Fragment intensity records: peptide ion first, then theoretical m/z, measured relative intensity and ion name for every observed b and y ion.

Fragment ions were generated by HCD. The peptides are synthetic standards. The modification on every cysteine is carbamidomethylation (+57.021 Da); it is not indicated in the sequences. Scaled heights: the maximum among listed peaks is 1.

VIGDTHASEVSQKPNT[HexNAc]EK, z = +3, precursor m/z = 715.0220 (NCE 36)
<peaks>
147.113; 0.260 (y1)
213.160; 0.750 (b2)
276.155; 0.080 (y2)
385.208; 0.100 (b4)
486.256; 0.110 (b5)
623.315; 1.000 (b6)
694.352; 1.000 (b7)
781.384; 0.300 (b8)
782.392; 0.100 (b15(2+))
791.378; 0.300 (y5)
910.427; 0.840 (b9)
1009.495; 0.770 (b10)
1096.527; 0.140 (b11)
1224.585; 0.470 (b12)
1352.680; 0.620 (b13)
</peaks>

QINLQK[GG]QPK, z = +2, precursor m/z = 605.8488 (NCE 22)
<peaks>
242.150; 0.040 (b2)
244.166; 0.070 (y2)
356.193; 0.010 (b3)
372.224; 0.030 (y3)
469.277; 0.010 (b4)
485.277; 0.030 (y7(2+))
541.819; 0.010 (y8(2+))
597.336; 1.000 (b5)
614.362; 0.050 (y4)
742.421; 0.060 (y5)
855.505; 0.030 (y6)
967.532; 0.020 (b7)
969.548; 0.100 (y7)
</peaks>

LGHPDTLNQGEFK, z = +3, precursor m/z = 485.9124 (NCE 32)
<peaks>
147.113; 0.430 (y1)
171.113; 0.070 (b2)
260.629; 0.090 (b5(2+))
294.181; 0.890 (y2)
304.656; 0.020 (y5(2+))
308.172; 0.870 (b3)
311.153; 0.090 (b6(2+))
361.677; 0.040 (y6(2+))
367.695; 0.020 (b7(2+))
423.224; 0.100 (y3)
424.717; 0.070 (b8(2+))
480.245; 0.900 (y4)
488.746; 0.020 (b9(2+))
520.251; 0.280 (b5)
574.783; 0.010 (y10(2+))
608.304; 0.280 (y5)
621.299; 1.000 (b6)
671.823; 0.010 (y12(2+))
722.347; 0.680 (y6)
734.383; 0.270 (b7)
835.431; 0.030 (y7)
848.426; 0.110 (b8)
1148.558; 0.020 (y10)
</peaks>

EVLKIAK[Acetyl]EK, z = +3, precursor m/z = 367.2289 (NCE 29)
<peaks>
147.113; 0.090 (y1)
229.118; 0.010 (b2)
259.153; 0.030 (y4(2+))
276.155; 0.220 (y2)
315.695; 0.010 (y5(2+))
379.742; 0.460 (y6(2+))
436.284; 0.210 (y7(2+))
446.261; 0.660 (y3)
517.298; 0.940 (y4)
630.382; 1.000 (y5)
758.477; 0.130 (y6)
</peaks>

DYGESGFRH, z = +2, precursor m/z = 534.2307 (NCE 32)
<peaks>
156.077; 0.120 (y1)
279.098; 0.240 (b2)
302.154; 0.060 (y5(2+))
312.178; 0.030 (y2)
336.119; 0.160 (b3)
366.675; 0.010 (y6(2+))
395.186; 0.110 (y7(2+))
459.246; 0.050 (y3)
465.162; 0.020 (b4)
476.717; 0.080 (y8(2+))
516.268; 0.210 (y4)
603.300; 0.620 (y5)
732.342; 0.200 (y6)
789.364; 1.000 (y7)
912.385; 0.050 (b8)
</peaks>